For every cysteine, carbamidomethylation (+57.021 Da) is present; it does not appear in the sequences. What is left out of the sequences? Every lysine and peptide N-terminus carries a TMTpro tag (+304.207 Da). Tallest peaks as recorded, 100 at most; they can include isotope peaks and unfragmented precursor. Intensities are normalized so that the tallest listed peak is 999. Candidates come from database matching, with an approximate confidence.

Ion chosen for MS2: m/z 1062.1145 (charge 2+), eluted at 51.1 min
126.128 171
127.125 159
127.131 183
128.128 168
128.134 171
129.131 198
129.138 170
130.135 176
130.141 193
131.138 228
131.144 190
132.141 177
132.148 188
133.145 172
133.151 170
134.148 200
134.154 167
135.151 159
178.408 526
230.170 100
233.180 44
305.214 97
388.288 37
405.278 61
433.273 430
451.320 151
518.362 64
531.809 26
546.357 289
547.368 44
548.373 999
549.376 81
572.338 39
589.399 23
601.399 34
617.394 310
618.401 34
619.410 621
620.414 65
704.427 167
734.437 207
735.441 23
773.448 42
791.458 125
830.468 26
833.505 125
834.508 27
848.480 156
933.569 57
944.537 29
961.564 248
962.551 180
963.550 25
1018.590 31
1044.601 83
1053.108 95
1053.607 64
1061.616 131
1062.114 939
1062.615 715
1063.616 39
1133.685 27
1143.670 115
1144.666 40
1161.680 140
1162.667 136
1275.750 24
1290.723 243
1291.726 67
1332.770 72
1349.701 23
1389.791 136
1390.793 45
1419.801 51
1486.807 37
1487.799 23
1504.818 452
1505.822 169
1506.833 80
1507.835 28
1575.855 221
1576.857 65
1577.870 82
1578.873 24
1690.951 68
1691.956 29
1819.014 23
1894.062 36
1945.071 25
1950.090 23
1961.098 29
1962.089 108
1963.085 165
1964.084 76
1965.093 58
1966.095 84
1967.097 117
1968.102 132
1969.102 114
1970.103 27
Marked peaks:
- 451.320: y1
- 548.373: y2
- 619.410: y3
- 734.437: y4
- 833.505: y5
- 962.551: y6
- 1162.667: y8
- 1275.750: y9
- 1332.770: y10
- 1419.801: y11
- 1577.870: y13
- 1690.951: y14
- 433.273: b1
- 546.357: b2
- 617.394: b3
- 704.427: b4
- 791.458: b5
- 848.480: b6
- 961.564: b7
- 1161.680: b9
- 1290.723: b10
- 1389.791: b11
- 1504.818: b12
- 1575.855: b13
- 601.399: y3-H2O
- 773.448: b5-H2O
- 830.468: b6-H2O
- 944.537: b7-NH3
- 1044.601: b8-H2O
- 1143.670: b9-H2O
- 1486.807: b12-H2O
- 405.278: a1
- 518.362: a2
- 589.399: a3
- 933.569: a7
- 1133.685: a9
- 1053.108: parent-H2O++
- 1062.114: parent++
- 305.214: whole tag
- 126.128: tag reporter
- 127.125: tag reporter
- 127.131: tag reporter
- 128.128: tag reporter
- 128.134: tag reporter
- 129.131: tag reporter
- 129.138: tag reporter
- 130.135: tag reporter
- 130.141: tag reporter
- 131.138: tag reporter
- 131.144: tag reporter
- 132.141: tag reporter
- 132.148: tag reporter
- 133.145: tag reporter
- 133.151: tag reporter
- 134.148: tag reporter
- 134.154: tag reporter
- 135.151: tag reporter
- 549.376: y2 isotope
- 618.401: b3 isotope
- 620.414: y3 isotope
- 735.441: y4 isotope
- 834.508: y5 isotope
- 963.550: y6 isotope
- 1053.607: parent-H2O++ isotope
- 1062.615: parent++ isotope
- 1144.666: b9-H2O isotope
- 1291.726: b10 isotope
- 1390.793: b11 isotope
- 1487.799: b12-H2O isotope
- 1505.822: b12 isotope
- 1506.833: b12 2nd isotope
- 1507.835: b12 3rd isotope
- 1576.857: b13 isotope
- 1578.873: y13 isotope
- 1691.956: y14 isotope
ID: QIASSGLTVEVDAPK 0.99
Elemental formula: C81[13C]14H161N19[15N]4O30
Error: +0.6 ppm
Matched intensity: 86%
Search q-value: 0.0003
Protein: Keratin, type I cytoskeletal 18 (KRT18, P05783)
Protein's organism: Homo sapiens
Precursor neutral mass: 2122.214 Da
Specificity: one end was not made by the enzyme

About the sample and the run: Taxon: Homo sapiens. The study asks whether O-acetyl-ADP-ribose, a byproduct of sirtuin deacetylation, and related metabolites bind proteins. HCT116 cell lysates were treated with water or each metabolite, heated over a temperature gradient, and the soluble proteome was quantified in one TMTpro multiplex using a proteome integral solubility (PISA) assay. The runs are basic reversed-phase fractions of that single multiplex. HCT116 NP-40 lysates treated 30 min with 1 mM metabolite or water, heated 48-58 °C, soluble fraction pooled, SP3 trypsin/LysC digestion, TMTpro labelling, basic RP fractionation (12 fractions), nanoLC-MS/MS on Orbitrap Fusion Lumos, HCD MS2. Sample conditions: strain: HCT116; material: cell lysate; extract: soluble fraction after 48-58 °C heat gradient; multiplexed treatments: water control, O-acetyl-ADP-ribose, ADP-ribose, nicotinamide, NAD, AMP (1 mM each). The protease here was trypsin. Mass spectrometer Orbitrap Fusion Lumos, fragmentation HCD.